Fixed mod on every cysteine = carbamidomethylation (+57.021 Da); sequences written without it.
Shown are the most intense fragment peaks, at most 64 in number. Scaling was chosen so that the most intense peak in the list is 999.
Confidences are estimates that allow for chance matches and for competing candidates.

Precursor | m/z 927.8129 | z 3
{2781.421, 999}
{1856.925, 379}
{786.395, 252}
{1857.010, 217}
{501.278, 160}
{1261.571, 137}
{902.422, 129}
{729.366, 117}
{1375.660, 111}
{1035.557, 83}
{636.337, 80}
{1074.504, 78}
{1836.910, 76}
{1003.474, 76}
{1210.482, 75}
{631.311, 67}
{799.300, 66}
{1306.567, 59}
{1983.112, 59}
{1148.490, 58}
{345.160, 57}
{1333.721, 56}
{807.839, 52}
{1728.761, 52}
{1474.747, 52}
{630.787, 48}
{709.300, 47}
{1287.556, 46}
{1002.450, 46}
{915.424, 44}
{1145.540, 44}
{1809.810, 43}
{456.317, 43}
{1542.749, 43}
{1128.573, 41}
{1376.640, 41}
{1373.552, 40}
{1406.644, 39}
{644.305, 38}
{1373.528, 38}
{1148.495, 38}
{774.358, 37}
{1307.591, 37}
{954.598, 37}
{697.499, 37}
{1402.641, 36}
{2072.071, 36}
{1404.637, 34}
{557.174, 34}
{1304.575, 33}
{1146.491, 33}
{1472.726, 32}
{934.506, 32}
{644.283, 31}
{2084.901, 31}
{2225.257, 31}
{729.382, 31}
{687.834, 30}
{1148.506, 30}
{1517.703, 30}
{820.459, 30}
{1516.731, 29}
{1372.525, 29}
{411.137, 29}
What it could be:
1) GCSDHEIPENAYIELVEQLKPIVK [0.90]
Mods: only the fixed ones
Calculated mass: 2780.4055 Da
Mass error: +4.1 ppm
Matched intensity: 31%
Taxon: Chryseobacterium nematophagum
Measured neutral mass: 2780.417 Da
Residues whose order the peaks leave open: G1-H5, E6-I7, P8-A11, I13-L15, E17-Q18, L19-K20, P21-K24
Peaks accounted for:
| m/z | ion |
|---|---|
| 2781.421 | precursor |
| 1210.482 | b_11 |
| 799.300 | b_7 |
| 1983.112 | y_17 |
| 1728.761 | b_15 |
| 1809.810 | b_16-H2O |
| 456.317 | y_4 |
| 1373.552 | b_12 |
| 954.598 | y_8 |
| 697.499 | y_6 |
| 557.174 | b_5 |
| 2084.901 | b_18 |
| 2225.257 | y_19 |

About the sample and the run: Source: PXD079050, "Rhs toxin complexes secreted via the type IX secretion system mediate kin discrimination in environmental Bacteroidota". Species of origin: Chryseobacterium nematophagum. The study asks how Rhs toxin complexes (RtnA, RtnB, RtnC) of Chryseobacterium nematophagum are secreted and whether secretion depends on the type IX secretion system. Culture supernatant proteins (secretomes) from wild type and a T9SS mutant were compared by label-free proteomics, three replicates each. Conditions of this sample: material: culture supernatant (secreted proteins); time: overnight culture; extract: TCA precipitation. The digest was prepared with trypsin. Acquisition instrument: timsTOF HT.